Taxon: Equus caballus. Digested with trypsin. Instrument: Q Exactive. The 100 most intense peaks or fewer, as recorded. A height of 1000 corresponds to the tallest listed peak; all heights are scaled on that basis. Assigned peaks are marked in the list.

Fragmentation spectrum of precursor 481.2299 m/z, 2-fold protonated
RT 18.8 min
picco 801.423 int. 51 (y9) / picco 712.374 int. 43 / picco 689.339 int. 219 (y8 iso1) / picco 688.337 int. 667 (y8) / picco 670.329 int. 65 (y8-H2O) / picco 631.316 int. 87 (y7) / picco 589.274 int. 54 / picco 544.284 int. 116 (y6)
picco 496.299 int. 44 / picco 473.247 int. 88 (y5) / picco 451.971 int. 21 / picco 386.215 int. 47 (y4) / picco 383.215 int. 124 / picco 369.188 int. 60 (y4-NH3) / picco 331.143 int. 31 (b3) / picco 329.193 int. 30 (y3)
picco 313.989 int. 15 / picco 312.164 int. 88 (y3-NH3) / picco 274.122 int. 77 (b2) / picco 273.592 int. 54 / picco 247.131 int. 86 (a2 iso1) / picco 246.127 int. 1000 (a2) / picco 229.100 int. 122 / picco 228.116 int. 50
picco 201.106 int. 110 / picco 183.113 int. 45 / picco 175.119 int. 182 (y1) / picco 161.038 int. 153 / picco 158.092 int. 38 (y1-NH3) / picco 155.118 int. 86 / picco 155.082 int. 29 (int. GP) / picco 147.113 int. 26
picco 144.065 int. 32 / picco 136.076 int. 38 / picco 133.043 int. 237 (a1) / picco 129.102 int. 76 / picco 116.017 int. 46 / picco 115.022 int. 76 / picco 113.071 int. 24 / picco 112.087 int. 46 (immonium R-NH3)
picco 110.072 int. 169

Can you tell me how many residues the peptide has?
10 residues in total.

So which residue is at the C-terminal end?
R, that is, arginine.

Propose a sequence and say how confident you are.
C[+57.0215]IGSASGPGR (prob. 99%)